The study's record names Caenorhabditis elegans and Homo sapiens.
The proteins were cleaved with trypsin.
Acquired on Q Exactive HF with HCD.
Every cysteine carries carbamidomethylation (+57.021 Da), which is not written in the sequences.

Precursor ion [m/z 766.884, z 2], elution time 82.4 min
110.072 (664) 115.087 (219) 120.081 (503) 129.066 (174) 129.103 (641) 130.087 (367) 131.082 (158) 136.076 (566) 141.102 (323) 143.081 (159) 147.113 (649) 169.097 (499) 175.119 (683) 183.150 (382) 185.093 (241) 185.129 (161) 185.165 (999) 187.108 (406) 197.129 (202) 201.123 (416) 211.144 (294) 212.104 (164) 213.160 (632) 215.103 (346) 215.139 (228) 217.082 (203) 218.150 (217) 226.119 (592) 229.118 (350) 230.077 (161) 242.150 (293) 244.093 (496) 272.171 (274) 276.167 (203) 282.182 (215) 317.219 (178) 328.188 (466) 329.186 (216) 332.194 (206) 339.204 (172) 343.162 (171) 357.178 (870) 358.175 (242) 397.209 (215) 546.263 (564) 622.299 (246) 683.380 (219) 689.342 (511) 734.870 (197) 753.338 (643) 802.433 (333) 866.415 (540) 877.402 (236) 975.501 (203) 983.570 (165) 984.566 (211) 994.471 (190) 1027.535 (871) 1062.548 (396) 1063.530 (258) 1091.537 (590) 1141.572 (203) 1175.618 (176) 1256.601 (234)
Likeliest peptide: VLDNPQIMQM[Oxidation]ATR
Assignment confidence: fairly high
Modified residues: oxidation on M10
Elemental formula: C63H109N19O21S2
Calculated monoisotopic mass: 1531.7487 Da
Share of listed intensity explained: 35%
Cleavages seen: 9 of 12
Source protein: 26S proteasome non-ATPase regulatory subunit 13 (rpn-9, Q22253)
Protein's organism: Caenorhabditis elegans
Residues the ladder does not order: V1-L2, Q9-A11
Annotation: 175.12: y1+ | 276.17: y2+ | 622.30: y5+ | 753.34: y6+ | 866.42: y7+ | 994.47: y8+ | 1091.54: y9+ | 546.26: y9++ | 213.16: b2+ | 328.19: b3+ | 689.34: y6-CH4SO+ | 1027.54: y9-CH4SO+ | 1141.57: y10-CH4SO+ | 1256.60: y11-CH4SO+ | 185.17: a2+ | 339.20: int(PQI) | 343.16: int(LDN)